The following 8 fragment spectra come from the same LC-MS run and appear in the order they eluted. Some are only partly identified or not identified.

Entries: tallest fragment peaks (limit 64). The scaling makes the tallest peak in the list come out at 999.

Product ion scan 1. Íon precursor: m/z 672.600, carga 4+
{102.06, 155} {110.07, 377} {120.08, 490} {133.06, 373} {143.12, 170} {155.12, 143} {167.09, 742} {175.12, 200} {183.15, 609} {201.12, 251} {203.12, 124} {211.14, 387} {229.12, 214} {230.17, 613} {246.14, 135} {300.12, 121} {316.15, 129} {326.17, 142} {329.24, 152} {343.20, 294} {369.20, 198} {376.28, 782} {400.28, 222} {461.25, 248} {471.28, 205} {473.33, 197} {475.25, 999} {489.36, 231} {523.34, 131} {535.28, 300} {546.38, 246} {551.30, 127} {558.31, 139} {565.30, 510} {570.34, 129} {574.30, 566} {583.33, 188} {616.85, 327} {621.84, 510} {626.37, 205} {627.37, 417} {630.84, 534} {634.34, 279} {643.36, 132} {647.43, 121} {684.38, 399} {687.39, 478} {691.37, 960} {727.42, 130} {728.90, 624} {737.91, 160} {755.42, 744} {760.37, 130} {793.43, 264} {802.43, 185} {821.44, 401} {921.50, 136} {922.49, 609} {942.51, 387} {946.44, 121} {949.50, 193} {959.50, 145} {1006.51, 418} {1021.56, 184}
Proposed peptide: (tmt)-M(ox)ASVGLSDIVMDTTVTHTTIHGR [near certain, 99%]
Labelled peaks:
{102.06, 155}[none] {110.07, 377}[immonium H] {120.08, 490}[none] {133.06, 373}[none] {143.12, 170}[none] {155.12, 143}[none] {167.09, 742}[none] {175.12, 200}[y1] {183.15, 609}[none] {201.12, 251}[none] {203.12, 124}[none] {211.14, 387}[none] {229.12, 214}[none] {230.17, 613}[whole tag] {246.14, 135}[none] {300.12, 121}[none] {316.15, 129}[internal LSD] {326.17, 142}[none] {329.24, 152}[none] {343.20, 294}[none] {369.20, 198}[y3] {376.28, 782}[none] {400.28, 222}[none] {461.25, 248}[none] {471.28, 205}[b3-CH4SO] {473.33, 197}[none] {475.25, 999}[none] {489.36, 231}[none] {523.34, 131}[none] {535.28, 300}[b3] {546.38, 246}[none] {551.30, 127}[none] {558.31, 139}[none] {565.30, 510}[none] {570.34, 129}[none] {574.30, 566}[none] {583.33, 188}[y5] {616.85, 327}[none] {621.84, 510}[none] {626.37, 205}[none] {627.37, 417}[b5-CH4SO] {630.84, 534}[none] {634.34, 279}[b4] {643.36, 132}[none] {647.43, 121}[none] {684.38, 399}[y6] {687.39, 478}[none] {691.37, 960}[b5] {727.42, 130}[none] {728.90, 624}[none] {737.91, 160}[none] {755.42, 744}[none] {760.37, 130}[none] {793.43, 264}[none] {802.43, 185}[none] {821.44, 401}[y7] {921.50, 136}[none] {922.49, 609}[y8] {942.51, 387}[b8-CH4SO] {946.44, 121}[none] {949.50, 193}[none] {959.50, 145}[none] {1006.51, 418}[b8] {1021.56, 184}[y9]

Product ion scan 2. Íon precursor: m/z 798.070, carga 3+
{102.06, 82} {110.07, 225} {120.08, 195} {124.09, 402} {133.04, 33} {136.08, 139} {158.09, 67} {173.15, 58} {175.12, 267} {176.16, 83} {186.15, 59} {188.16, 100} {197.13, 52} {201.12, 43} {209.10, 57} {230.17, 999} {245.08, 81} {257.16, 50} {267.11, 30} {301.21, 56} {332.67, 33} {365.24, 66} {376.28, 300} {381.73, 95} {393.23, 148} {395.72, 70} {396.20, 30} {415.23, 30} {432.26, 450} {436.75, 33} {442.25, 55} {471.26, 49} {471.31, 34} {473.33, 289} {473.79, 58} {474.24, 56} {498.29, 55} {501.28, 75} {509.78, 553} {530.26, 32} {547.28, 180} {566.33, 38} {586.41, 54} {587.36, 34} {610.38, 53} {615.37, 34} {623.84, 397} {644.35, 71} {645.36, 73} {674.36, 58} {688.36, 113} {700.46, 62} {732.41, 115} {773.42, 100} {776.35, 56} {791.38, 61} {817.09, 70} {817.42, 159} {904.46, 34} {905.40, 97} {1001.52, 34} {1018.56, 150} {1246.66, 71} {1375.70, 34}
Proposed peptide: (tmt)-REFQLDLDEIENDNGTVR [toss-up, 60%]; or (tmt)-REFQLDLDEIENNDGTVR [long shot, 30%]
Labelled peaks under the best match:
{102.06, 82}[immonium E] {110.07, 225}[none] {120.08, 195}[immonium F] {124.09, 402}[none] {133.04, 33}[none] {136.08, 139}[none] {158.09, 67}[y1-NH3] {173.15, 58}[none] {175.12, 267}[y1] {176.16, 83}[none] {186.15, 59}[none] {188.16, 100}[none] {197.13, 52}[none] {201.12, 43}[none] {209.10, 57}[none] {230.17, 999}[whole tag] {245.08, 81}[none] {257.16, 50}[y2-NH3] {267.11, 30}[none] {301.21, 56}[none] {332.67, 33}[none] {365.24, 66}[none] {376.28, 300}[none] {381.73, 95}[none] {393.23, 148}[none] {395.72, 70}[b4++] {396.20, 30}[none] {415.23, 30}[y4-NH3] {432.26, 450}[y4] {436.75, 33}[none] {442.25, 55}[none] {471.26, 49}[none] {471.31, 34}[none] {473.33, 289}[none] {473.79, 58}[none] {474.24, 56}[none] {498.29, 55}[b2-NH3] {501.28, 75}[none] {509.78, 553}[b6++] {530.26, 32}[none] {547.28, 180}[none] {566.33, 38}[b7++] {586.41, 54}[none] {587.36, 34}[none] {610.38, 53}[none] {615.37, 34}[none] {623.84, 397}[b8++] {644.35, 71}[none] {645.36, 73}[b3-NH3] {674.36, 58}[none] {688.36, 113}[b9++] {700.46, 62}[none] {732.41, 115}[none] {773.42, 100}[b4-NH3] {776.35, 56}[none] {791.38, 61}[none] {817.09, 70}[none] {817.42, 159}[none] {904.46, 34}[none] {905.40, 97}[none] {1001.52, 34}[b6-NH3] {1018.56, 150}[b6] {1246.66, 71}[b8] {1375.70, 34}[b9]

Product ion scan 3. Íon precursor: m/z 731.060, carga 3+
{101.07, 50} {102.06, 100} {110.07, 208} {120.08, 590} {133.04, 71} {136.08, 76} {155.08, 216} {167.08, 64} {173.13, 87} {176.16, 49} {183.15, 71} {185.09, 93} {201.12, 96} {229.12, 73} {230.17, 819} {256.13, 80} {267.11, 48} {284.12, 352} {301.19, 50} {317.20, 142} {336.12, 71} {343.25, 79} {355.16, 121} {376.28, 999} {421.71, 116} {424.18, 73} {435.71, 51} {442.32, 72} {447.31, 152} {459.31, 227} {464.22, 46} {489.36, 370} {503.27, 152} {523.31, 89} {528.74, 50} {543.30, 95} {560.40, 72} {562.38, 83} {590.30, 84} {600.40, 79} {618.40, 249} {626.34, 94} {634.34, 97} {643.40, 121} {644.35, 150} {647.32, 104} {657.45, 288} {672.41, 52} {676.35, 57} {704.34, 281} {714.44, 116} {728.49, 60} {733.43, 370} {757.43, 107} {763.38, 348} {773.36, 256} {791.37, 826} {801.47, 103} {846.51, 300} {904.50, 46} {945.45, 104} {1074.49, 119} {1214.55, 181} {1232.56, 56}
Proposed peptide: (tmt)-SGESGGSPGEASILDELK(tmt) [near certain, 99%]
Labelled peaks:
{101.07, 50}[none] {102.06, 100}[immonium E] {110.07, 208}[none] {120.08, 590}[none] {133.04, 71}[none] {136.08, 76}[none] {155.08, 216}[internal PG] {167.08, 64}[internal SP-H2O] {173.13, 87}[internal SI-CO] {176.16, 49}[none] {183.15, 71}[none] {185.09, 93}[internal SP] {201.12, 96}[internal SI] {229.12, 73}[internal LD] {230.17, 819}[whole tag] {256.13, 80}[none] {267.11, 48}[none] {284.12, 352}[internal PGE] {301.19, 50}[none] {317.20, 142}[b1] {336.12, 71}[none] {343.25, 79}[none] {355.16, 121}[internal PGEA] {376.28, 999}[y1] {421.71, 116}[none] {424.18, 73}[none] {435.71, 51}[none] {442.32, 72}[none] {447.31, 152}[none] {459.31, 227}[none] {464.22, 46}[none] {489.36, 370}[y2] {503.27, 152}[b3] {523.31, 89}[none] {528.74, 50}[none] {543.30, 95}[none] {560.40, 72}[none] {562.38, 83}[none] {590.30, 84}[b4] {600.40, 79}[y3-H2O] {618.40, 249}[y3] {626.34, 94}[none] {634.34, 97}[none] {643.40, 121}[none] {644.35, 150}[none] {647.32, 104}[b5] {657.45, 288}[none] {672.41, 52}[none] {676.35, 57}[a6] {704.34, 281}[b6] {714.44, 116}[none] {728.49, 60}[none] {733.43, 370}[y4] {757.43, 107}[none] {763.38, 348}[a7] {773.36, 256}[b7-H2O] {791.37, 826}[b7] {801.47, 103}[none] {846.51, 300}[y5] {904.50, 46}[none] {945.45, 104}[b9] {1074.49, 119}[b10] {1214.55, 181}[b12-H2O] {1232.56, 56}[b12]

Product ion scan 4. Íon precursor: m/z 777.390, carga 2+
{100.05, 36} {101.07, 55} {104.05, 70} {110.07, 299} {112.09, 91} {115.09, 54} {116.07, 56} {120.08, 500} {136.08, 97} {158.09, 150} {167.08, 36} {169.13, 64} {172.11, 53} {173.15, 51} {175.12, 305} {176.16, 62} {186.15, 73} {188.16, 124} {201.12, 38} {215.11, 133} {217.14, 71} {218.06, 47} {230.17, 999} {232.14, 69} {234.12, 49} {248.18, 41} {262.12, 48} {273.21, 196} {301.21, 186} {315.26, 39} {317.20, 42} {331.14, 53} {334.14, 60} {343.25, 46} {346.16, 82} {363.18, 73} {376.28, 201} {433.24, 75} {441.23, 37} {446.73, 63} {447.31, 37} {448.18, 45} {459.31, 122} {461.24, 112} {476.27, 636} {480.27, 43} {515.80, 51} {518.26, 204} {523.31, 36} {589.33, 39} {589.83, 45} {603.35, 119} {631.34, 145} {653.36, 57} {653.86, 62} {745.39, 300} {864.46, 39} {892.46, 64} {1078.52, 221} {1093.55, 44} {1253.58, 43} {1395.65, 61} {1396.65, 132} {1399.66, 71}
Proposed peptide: (tmt)-AC(cam)GLNFADLMGR [very likely, 90%]
Labelled peaks:
{100.05, 36}[none] {101.07, 55}[none] {104.05, 70}[immonium M] {110.07, 299}[none] {112.09, 91}[immonium R-NH3] {115.09, 54}[none] {116.07, 56}[none] {120.08, 500}[immonium F] {136.08, 97}[none] {158.09, 150}[y1-NH3] {167.08, 36}[none] {169.13, 64}[none] {172.11, 53}[none] {173.15, 51}[none] {175.12, 305}[y1] {176.16, 62}[none] {186.15, 73}[none] {188.16, 124}[none] {201.12, 38}[none] {215.11, 133}[y2-NH3] {217.14, 71}[none] {218.06, 47}[internal C(cam)G] {230.17, 999}[whole tag] {232.14, 69}[y2] {234.12, 49}[internal NF-CO] {248.18, 41}[none] {262.12, 48}[internal NF] {273.21, 196}[a1] {301.21, 186}[b1] {315.26, 39}[none] {317.20, 42}[none] {331.14, 53}[internal C(cam)GL] {334.14, 60}[internal FAD] {343.25, 46}[none] {346.16, 82}[y3-NH3] {363.18, 73}[y3] {376.28, 201}[none] {433.24, 75}[a2] {441.23, 37}[none] {446.73, 63}[none] {447.31, 37}[none] {448.18, 45}[internal NFAD] {459.31, 122}[none] {461.24, 112}[b2] {476.27, 636}[y4] {480.27, 43}[none] {515.80, 51}[none] {518.26, 204}[b3] {523.31, 36}[none] {589.33, 39}[none] {589.83, 45}[none] {603.35, 119}[a4] {631.34, 145}[b4] {653.36, 57}[none] {653.86, 62}[none] {745.39, 300}[b5] {864.46, 39}[a6] {892.46, 64}[b6] {1078.52, 221}[b8] {1093.55, 44}[y10] {1253.58, 43}[y11] {1395.65, 61}[none] {1396.65, 132}[none] {1399.66, 71}[none]

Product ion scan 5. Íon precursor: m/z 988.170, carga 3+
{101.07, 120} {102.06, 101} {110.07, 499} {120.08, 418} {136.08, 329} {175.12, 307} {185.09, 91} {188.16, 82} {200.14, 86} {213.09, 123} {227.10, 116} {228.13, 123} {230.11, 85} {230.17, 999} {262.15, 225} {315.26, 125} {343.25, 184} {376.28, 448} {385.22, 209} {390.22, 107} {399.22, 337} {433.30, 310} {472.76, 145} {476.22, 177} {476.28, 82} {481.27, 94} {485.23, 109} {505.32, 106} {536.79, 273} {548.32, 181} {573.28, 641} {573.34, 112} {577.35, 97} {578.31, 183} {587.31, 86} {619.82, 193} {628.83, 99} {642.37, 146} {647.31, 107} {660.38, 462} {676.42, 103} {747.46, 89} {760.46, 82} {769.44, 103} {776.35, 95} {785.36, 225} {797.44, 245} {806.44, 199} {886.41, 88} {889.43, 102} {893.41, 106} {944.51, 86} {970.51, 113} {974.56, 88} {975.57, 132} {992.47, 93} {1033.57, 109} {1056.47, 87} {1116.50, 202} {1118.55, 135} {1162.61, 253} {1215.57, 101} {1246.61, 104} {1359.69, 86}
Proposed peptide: (tmt)-EITSHFQTTLTDIQTQIEQQSER [very likely, 95%]
Labelled peaks:
{101.07, 120}[immonium Q] {102.06, 101}[immonium E] {110.07, 499}[immonium H] {120.08, 418}[immonium F] {136.08, 329}[none] {175.12, 307}[y1] {185.09, 91}[none] {188.16, 82}[none] {200.14, 86}[none] {213.09, 123}[none] {227.10, 116}[none] {228.13, 123}[none] {230.11, 85}[none] {230.17, 999}[whole tag] {262.15, 225}[none] {315.26, 125}[none] {343.25, 184}[none] {376.28, 448}[none] {385.22, 209}[none] {390.22, 107}[b5-H2O++] {399.22, 337}[b5++] {433.30, 310}[none] {472.76, 145}[b6++] {476.22, 177}[none] {476.28, 82}[none] {481.27, 94}[none] {485.23, 109}[none] {505.32, 106}[none] {536.79, 273}[b7++] {548.32, 181}[none] {573.28, 641}[none] {573.34, 112}[b3] {577.35, 97}[none] {578.31, 183}[b8-H2O++] {587.31, 86}[b8++] {619.82, 193}[none] {628.83, 99}[b9-H2O++] {642.37, 146}[b4-H2O] {647.31, 107}[y5] {660.38, 462}[b4] {676.42, 103}[none] {747.46, 89}[none] {760.46, 82}[none] {769.44, 103}[a5] {776.35, 95}[y6] {785.36, 225}[none] {797.44, 245}[b5] {806.44, 199}[none] {886.41, 88}[none] {889.43, 102}[y7] {893.41, 106}[none] {944.51, 86}[b6] {970.51, 113}[none] {974.56, 88}[none] {975.57, 132}[none] {992.47, 93}[none] {1033.57, 109}[none] {1056.47, 87}[none] {1116.50, 202}[none] {1118.55, 135}[y9] {1162.61, 253}[none] {1215.57, 101}[none] {1246.61, 104}[y10] {1359.69, 86}[y11]

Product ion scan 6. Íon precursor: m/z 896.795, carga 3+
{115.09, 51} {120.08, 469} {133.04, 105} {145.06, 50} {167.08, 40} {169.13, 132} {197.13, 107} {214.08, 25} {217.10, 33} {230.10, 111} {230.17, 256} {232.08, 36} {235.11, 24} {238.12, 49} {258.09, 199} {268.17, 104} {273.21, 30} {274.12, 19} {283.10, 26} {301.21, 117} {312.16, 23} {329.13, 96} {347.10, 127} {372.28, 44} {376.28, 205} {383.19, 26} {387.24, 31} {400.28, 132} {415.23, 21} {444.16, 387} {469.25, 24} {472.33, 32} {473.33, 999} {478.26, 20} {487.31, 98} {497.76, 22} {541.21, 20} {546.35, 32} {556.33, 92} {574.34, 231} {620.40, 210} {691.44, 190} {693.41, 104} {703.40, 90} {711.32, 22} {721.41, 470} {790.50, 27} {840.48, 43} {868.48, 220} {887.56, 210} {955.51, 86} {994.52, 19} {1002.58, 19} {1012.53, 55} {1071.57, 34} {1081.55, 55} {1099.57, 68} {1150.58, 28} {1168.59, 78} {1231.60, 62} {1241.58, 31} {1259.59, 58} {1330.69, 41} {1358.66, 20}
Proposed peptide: (tmt)-AVSSFFSGSC(cam)VPC(cam)ADPVAFPK(tmt) [near certain, 99%]
Labelled peaks:
{115.09, 51}[none] {120.08, 469}[immonium F] {133.04, 105}[immonium C(cam)] {145.06, 50}[internal SG] {167.08, 40}[none] {169.13, 132}[internal VP-CO] {197.13, 107}[internal VP] {214.08, 25}[none] {217.10, 33}[internal SF-H2O] {230.10, 111}[internal PC(cam)-CO] {230.17, 256}[whole tag] {232.08, 36}[internal C(cam)A] {235.11, 24}[internal SF] {238.12, 49}[none] {258.09, 199}[internal PC(cam)] {268.17, 104}[internal PVA] {273.21, 30}[a1] {274.12, 19}[none] {283.10, 26}[none] {301.21, 117}[b1] {312.16, 23}[internal DPV] {329.13, 96}[internal PC(cam)A] {347.10, 127}[internal C(cam)AD] {372.28, 44}[a2] {376.28, 205}[y1] {383.19, 26}[internal ADPV] {387.24, 31}[y5-NH3++] {400.28, 132}[b2] {415.23, 21}[internal PVAF] {444.16, 387}[internal PC(cam)AD] {469.25, 24}[none] {472.33, 32}[none] {473.33, 999}[y2] {478.26, 20}[none] {487.31, 98}[b3] {497.76, 22}[none] {541.21, 20}[internal PC(cam)ADP] {546.35, 32}[a4] {556.33, 92}[b4-H2O] {574.34, 231}[b4] {620.40, 210}[y3] {691.44, 190}[y4] {693.41, 104}[a5] {703.40, 90}[b5-H2O] {711.32, 22}[none] {721.41, 470}[b5] {790.50, 27}[y5] {840.48, 43}[a6] {868.48, 220}[b6] {887.56, 210}[y6] {955.51, 86}[b7] {994.52, 19}[b8-H2O] {1002.58, 19}[y7] {1012.53, 55}[b8] {1071.57, 34}[a9] {1081.55, 55}[b9-H2O] {1099.57, 68}[b9] {1150.58, 28}[none] {1168.59, 78}[none] {1231.60, 62}[a10] {1241.58, 31}[b10-H2O] {1259.59, 58}[b10] {1330.69, 41}[y10] {1358.66, 20}[b11]

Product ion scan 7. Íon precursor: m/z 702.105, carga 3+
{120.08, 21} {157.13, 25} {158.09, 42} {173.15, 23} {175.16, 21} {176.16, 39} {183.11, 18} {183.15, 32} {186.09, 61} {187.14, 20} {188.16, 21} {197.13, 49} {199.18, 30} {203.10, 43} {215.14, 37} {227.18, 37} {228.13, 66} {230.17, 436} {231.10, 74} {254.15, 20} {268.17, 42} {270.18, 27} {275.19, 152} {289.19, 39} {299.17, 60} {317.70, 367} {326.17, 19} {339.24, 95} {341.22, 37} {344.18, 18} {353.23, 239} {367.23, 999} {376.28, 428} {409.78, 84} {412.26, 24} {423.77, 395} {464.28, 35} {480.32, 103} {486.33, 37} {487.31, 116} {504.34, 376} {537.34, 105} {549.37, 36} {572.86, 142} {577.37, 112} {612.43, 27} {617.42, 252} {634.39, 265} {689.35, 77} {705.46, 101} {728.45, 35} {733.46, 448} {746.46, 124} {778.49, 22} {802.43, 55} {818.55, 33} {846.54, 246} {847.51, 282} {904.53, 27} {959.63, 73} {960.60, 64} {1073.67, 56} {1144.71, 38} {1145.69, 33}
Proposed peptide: (tmt)-HPIGVLLNAITELQK(tmt) [near certain, 99%]
Labelled peaks:
{120.08, 21}[none] {157.13, 25}[none] {158.09, 42}[internal NA-CO] {173.15, 23}[none] {175.16, 21}[none] {176.16, 39}[none] {183.11, 18}[none] {183.15, 32}[none] {186.09, 61}[internal NA] {187.14, 20}[internal IT-CO] {188.16, 21}[none] {197.13, 49}[internal IT-H2O] {199.18, 30}[internal LL-CO] {203.10, 43}[internal TE-CO] {215.14, 37}[internal IT] {227.18, 37}[internal LL] {228.13, 66}[internal LN] {230.17, 436}[whole tag] {231.10, 74}[internal TE] {254.15, 20}[none] {268.17, 42}[internal PIG] {270.18, 27}[internal IGV] {275.19, 152}[none] {289.19, 39}[b3++] {299.17, 60}[internal LNA] {317.70, 367}[b4++] {326.17, 19}[internal ITE-H2O] {339.24, 95}[a1] {341.22, 37}[internal LLN] {344.18, 18}[internal ITE] {353.23, 239}[none] {367.23, 999}[b1] {376.28, 428}[y1] {409.78, 84}[none] {412.26, 24}[internal LLNA] {423.77, 395}[b6++] {464.28, 35}[b2] {480.32, 103}[b7++] {486.33, 37}[y2-H2O] {487.31, 116}[y2-NH3] {504.34, 376}[y2] {537.34, 105}[b8++] {549.37, 36}[a3] {572.86, 142}[b9++] {577.37, 112}[b3] {612.43, 27}[none] {617.42, 252}[y3] {634.39, 265}[b4] {689.35, 77}[none] {705.46, 101}[a5] {728.45, 35}[y4-H2O] {733.46, 448}[b5] {746.46, 124}[y4] {778.49, 22}[none] {802.43, 55}[none] {818.55, 33}[a6] {846.54, 246}[b6] {847.51, 282}[y5] {904.53, 27}[none] {959.63, 73}[b7] {960.60, 64}[none] {1073.67, 56}[b8] {1144.71, 38}[b9] {1145.69, 33}[none]

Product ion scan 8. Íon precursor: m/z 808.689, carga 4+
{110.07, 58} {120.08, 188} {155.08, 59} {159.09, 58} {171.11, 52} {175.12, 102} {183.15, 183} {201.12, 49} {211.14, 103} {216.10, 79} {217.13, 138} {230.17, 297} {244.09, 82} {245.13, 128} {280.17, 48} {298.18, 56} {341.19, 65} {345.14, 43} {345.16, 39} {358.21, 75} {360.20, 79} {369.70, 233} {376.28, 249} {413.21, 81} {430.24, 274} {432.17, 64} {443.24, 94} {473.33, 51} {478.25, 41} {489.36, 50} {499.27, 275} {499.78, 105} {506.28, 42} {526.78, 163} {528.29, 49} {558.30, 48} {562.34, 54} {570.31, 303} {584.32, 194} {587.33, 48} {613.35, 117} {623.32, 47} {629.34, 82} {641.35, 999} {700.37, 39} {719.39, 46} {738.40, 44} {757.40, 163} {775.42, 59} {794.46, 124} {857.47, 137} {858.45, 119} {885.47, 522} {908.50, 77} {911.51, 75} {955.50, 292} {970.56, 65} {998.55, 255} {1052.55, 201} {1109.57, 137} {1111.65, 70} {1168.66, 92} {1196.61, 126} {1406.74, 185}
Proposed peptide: (tmt)-GPDAAPFLLGLSTNELPLSGPPTGAAQPSAR [near certain, 99%]
Labelled peaks:
{110.07, 58}[none] {120.08, 188}[immonium F] {155.08, 59}[internal GP] {159.09, 58}[none] {171.11, 52}[internal LG] {175.12, 102}[y1] {183.15, 183}[internal LP-CO] {201.12, 49}[internal LS] {211.14, 103}[internal LP] {216.10, 79}[internal TN] {217.13, 138}[internal PF-CO] {230.17, 297}[whole tag] {244.09, 82}[internal NE] {245.13, 128}[internal PF] {280.17, 48}[internal PLS-H2O] {298.18, 56}[internal PLS] {341.19, 65}[none] {345.14, 43}[internal TNE] {345.16, 39}[none] {358.21, 75}[internal PFL] {360.20, 79}[none] {369.70, 233}[none] {376.28, 249}[none] {413.21, 81}[y4-NH3] {430.24, 274}[y4] {432.17, 64}[internal STNE] {443.24, 94}[none] {473.33, 51}[none] {478.25, 41}[y10++] {489.36, 50}[none] {499.27, 275}[b3] {499.78, 105}[none] {506.28, 42}[none] {526.78, 163}[y11++] {528.29, 49}[none] {558.30, 48}[y5] {562.34, 54}[none] {570.31, 303}[b4] {584.32, 194}[none] {587.33, 48}[none] {613.35, 117}[a5] {623.32, 47}[none] {629.34, 82}[y6] {641.35, 999}[b5] {700.37, 39}[y7] {719.39, 46}[none] {738.40, 44}[b6] {757.40, 163}[y8] {775.42, 59}[none] {794.46, 124}[none] {857.47, 137}[a7] {858.45, 119}[y9] {885.47, 522}[b7] {908.50, 77}[none] {911.51, 75}[none] {955.50, 292}[y10] {970.56, 65}[a8] {998.55, 255}[b8] {1052.55, 201}[y11] {1109.57, 137}[y12] {1111.65, 70}[b9] {1168.66, 92}[b10] {1196.61, 126}[y13] {1406.74, 185}[y15]

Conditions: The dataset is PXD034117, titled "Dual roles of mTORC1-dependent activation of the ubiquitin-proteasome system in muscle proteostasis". The origin of the sample is Mus musculus. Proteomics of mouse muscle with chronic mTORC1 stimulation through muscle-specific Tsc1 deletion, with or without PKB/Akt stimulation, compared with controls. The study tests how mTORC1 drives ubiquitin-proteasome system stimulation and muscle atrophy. Sample conditions: material: skeletal muscle. The enzyme used for digestion was trypsin. The mass spectrometer was Q Exactive HF.